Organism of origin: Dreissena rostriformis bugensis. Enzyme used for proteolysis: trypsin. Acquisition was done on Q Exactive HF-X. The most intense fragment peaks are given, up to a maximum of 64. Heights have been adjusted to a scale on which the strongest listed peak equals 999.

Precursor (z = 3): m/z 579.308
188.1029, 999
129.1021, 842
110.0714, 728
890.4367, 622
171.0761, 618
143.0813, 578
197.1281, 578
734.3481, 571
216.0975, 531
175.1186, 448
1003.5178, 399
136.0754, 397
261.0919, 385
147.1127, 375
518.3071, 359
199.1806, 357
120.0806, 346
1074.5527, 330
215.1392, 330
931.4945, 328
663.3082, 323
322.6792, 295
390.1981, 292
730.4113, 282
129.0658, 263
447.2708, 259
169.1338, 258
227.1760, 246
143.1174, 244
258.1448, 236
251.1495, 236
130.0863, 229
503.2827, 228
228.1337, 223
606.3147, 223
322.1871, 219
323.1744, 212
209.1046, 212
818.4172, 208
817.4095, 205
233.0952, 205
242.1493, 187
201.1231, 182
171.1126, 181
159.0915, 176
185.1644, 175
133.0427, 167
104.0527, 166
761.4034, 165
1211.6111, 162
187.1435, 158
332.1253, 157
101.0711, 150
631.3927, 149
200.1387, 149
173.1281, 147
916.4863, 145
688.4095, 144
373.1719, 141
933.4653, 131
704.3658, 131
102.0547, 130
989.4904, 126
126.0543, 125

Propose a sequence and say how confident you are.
{"NTPVIHAIGVAC[+57.0215]LNEK": "99%"}

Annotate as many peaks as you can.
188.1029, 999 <a2+>
129.1021, 842 <y1-H2O+>
110.0714, 728 <Imm-H>
890.4367, 622 <y8+>
171.0761, 618 <n/a>
143.0813, 578 <n/a>
197.1281, 578 <n/a>
734.3481, 571 <y6+>
216.0975, 531 <b2+>
175.1186, 448 <n/a>
1003.5178, 399 <y9+>
136.0754, 397 <n/a>
261.0919, 385 <n/a>
147.1127, 375 <y1+>
518.3071, 359 <internal PVIHA>
199.1806, 357 <n/a>
120.0806, 346 <n/a>
1074.5527, 330 <y10+>
215.1392, 330 <n/a>
931.4945, 328 <n/a>
663.3082, 323 <y5+>
322.6792, 295 <b6-H2O++>
390.1981, 292 <y3+>
730.4113, 282 <n/a>
129.0658, 263 <n/a>
447.2708, 259 <internal PVIH>
169.1338, 258 <n/a>
227.1760, 246 <n/a>
143.1174, 244 <n/a>
258.1448, 236 <y2-H2O+>
251.1495, 236 <n/a>
130.0863, 229 <y1-NH3+>
503.2827, 228 <y4+>
228.1337, 223 <internal GVA>
606.3147, 223 <y11++>
322.1871, 219 <internal IHA>
323.1744, 212 <b6-NH3++>
209.1046, 212 <n/a>
818.4172, 208 <n/a>
817.4095, 205 <n/a>
233.0952, 205 <n/a>
242.1493, 187 <internal AIG>
201.1231, 182 <n/a>
171.1126, 181 <n/a>
159.0915, 176 <n/a>
185.1644, 175 <n/a>
133.0427, 167 <Imm-C(cam)>
104.0527, 166 <n/a>
761.4034, 165 <n/a>
1211.6111, 162 <y11+>
187.1435, 158 <n/a>
332.1253, 157 <n/a>
101.0711, 150 <n/a>
631.3927, 149 <internal PVIHAI>
200.1387, 149 <n/a>
173.1281, 147 <n/a>
916.4863, 145 <n/a>
688.4095, 144 <n/a>
373.1719, 141 <y3-NH3+>
933.4653, 131 <n/a>
704.3658, 131 <n/a>
102.0547, 130 <Imm-E>
989.4904, 126 <n/a>
126.0543, 125 <n/a>

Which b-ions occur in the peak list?
b2.

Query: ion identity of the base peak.
The annotation at m/z 188.1029 is a2+, which stands for the first 2 residues (NT), charge 1+, minus CO.